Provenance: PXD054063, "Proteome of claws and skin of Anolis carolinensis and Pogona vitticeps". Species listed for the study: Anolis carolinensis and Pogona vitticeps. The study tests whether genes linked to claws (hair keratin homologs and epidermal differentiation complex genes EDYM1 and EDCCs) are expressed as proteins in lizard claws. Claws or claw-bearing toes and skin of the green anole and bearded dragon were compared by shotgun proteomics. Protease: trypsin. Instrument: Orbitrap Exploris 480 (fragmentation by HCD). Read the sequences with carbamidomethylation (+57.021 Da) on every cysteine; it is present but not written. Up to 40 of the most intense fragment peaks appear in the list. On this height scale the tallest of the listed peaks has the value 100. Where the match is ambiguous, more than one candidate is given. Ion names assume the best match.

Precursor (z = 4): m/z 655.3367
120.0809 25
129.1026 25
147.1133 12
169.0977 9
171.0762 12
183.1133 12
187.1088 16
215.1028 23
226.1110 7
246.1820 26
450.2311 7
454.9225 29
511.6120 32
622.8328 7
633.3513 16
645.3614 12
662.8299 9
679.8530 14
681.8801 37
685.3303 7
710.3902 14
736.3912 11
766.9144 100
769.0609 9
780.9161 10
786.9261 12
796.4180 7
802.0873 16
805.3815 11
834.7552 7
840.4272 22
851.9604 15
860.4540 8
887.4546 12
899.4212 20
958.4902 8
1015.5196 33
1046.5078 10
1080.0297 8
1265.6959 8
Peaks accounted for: y_11 at 1015.5196 | y_2 at 246.1820 | imm F at 120.0809 | y_1-H2O at 129.1026 | b_2 at 215.1028 | y_24³⁺ at 840.4272 | b_8 at 899.4212 | a_2 at 187.1088 | y_23³⁺ at 802.0873 | y_14²⁺ at 679.8530 | y_16²⁺ at 786.9261 | y_9 at 887.4546 | y_1 at 147.1133 | y_6 at 645.3614 | y_15²⁺ at 736.3912 | b_9 at 1046.5078 | y_22³⁺ at 769.0609 | b_21²⁺ at 1080.0297 | y_10 at 958.4902 | y_17²⁺ at 860.4540 | y_13²⁺ at 622.8328
Candidates, best first:
1) VDVGRDQEFTINTKGAGGQGQVDVK | 99%
Chemical formula: C110H180N34O40 | Theoretical neutral mass: 2617.3096 Da | Share of listed intensity explained: 49% | Backbone bonds with an ion: 15 of 24 | Observed mass: 2617.318 Da | Residues whose order the peaks leave open: G4-E8, T13-K14, G17-Q19, G20-Q21, V22-D23